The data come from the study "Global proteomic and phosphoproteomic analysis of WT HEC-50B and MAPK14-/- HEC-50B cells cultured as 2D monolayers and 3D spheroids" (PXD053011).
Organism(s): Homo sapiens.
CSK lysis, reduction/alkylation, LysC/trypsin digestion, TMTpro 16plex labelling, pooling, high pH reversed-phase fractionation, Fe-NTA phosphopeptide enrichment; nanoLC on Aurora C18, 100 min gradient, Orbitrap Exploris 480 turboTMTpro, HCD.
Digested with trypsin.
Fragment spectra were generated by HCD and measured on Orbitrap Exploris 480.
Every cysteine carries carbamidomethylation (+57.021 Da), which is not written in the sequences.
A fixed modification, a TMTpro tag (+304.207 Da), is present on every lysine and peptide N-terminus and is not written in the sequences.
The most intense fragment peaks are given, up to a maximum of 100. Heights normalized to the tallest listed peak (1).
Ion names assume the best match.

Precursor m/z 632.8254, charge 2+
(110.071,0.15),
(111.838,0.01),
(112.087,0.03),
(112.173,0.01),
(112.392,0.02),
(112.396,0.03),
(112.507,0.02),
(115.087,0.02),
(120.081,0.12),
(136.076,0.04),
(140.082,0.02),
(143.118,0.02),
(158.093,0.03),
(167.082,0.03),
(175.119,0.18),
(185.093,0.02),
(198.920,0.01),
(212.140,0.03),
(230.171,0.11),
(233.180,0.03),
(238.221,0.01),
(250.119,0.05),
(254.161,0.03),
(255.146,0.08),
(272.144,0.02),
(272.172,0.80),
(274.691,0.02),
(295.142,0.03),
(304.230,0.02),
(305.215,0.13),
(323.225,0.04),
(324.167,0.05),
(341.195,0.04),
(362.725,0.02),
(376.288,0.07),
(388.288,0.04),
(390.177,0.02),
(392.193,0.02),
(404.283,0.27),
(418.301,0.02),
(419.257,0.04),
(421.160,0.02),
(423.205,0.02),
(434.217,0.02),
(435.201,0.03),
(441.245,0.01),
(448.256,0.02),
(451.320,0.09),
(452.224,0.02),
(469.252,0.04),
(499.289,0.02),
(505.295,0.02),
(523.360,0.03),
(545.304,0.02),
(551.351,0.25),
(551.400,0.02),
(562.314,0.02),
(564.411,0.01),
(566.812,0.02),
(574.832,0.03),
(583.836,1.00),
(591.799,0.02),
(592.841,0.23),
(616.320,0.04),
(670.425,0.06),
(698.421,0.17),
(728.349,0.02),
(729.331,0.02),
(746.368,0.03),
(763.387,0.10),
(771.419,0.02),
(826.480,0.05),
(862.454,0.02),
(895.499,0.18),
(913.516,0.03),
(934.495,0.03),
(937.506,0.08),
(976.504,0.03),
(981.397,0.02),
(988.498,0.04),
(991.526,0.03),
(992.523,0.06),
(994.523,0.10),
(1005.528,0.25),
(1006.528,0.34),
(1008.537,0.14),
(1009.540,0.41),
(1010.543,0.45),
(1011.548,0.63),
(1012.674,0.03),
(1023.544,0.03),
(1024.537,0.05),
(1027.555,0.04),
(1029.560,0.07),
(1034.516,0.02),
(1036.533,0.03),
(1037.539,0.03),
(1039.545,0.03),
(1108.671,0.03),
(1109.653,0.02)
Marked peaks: R-17 immonium (112.087); F immonium (120.081); y1-17 (158.093); y1 (175.119); y2-18 (254.161); y2-17 (255.146); y2 (272.172); intact tag (305.215); y3-98 (341.195); a1 (376.288); b1 (404.283); y3-18 (421.160); internal FFQ (423.205); y4-98 (469.252); a2 (523.360); b2 (551.351); prec-98^2 (583.836); y5-98 (616.320); a3 (670.425); b3 (698.421); y6-98 (763.387); b4 (826.480); b5-98 (895.499)
Possible peptides: {"VFFQS(+79.97)PR": 0.99}
Bonds covered: 6 of 6 | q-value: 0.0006 | Protein: Protein phosphatase 1 regulatory subunit 14C (PPP1R14C, Q8TAE6) | Location: 21-27 | Taxon: Homo sapiens | Precursor neutral mass: 1263.636 Da